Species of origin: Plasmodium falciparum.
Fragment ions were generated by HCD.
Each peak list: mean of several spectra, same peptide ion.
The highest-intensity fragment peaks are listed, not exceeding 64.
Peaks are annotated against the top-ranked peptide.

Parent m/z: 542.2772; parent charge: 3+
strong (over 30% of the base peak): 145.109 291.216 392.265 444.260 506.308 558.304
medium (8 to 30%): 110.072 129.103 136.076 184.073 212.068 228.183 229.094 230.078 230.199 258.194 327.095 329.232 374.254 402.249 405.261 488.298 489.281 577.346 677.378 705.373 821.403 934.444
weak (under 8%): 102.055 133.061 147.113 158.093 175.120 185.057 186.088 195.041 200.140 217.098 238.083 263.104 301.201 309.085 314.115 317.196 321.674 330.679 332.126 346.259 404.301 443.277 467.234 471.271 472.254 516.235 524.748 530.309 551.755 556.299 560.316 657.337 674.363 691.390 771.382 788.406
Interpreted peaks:
  291.216 y1
  392.265 y2
  506.308 y3
  577.346 y4
  691.390 y5
  258.194 b1
  329.232 b2
  444.260 b3
  558.304 b4
  705.373 b5
  934.444 b7
  374.254 y2-H2O
  488.298 y3-H2O
  489.281 y3-NH3
  560.316 y4-NH3
  674.363 y5-NH3
  788.406 y6-NH3
  230.199 a1
  530.309 a4
  677.378 a5
  158.093 internal-NA-CO
  186.088 internal-NA
  229.094 internal-NN
  230.078 internal-DN
  263.104 internal-FD
  145.109 cleaved tag
Shortlist:
  (itraq4)-IADNFDNNANTK(itraq4), 99%
Mods: an iTRAQ 4-plex tag on the N-terminus and an iTRAQ 4-plex tag on K12
Molecular formula: C63[13C]6H109N19[15N]2O24
Calculated monoisotopic mass: 1623.8096 Da
Matched intensity: 71%
Bonds covered: 10 of 11
From protein: Phosphoglycerate kinase (PGK, P27362)
Residues: 287-298
Protein's organism: Plasmodium falciparum
Residues the ladder does not order: D6-N7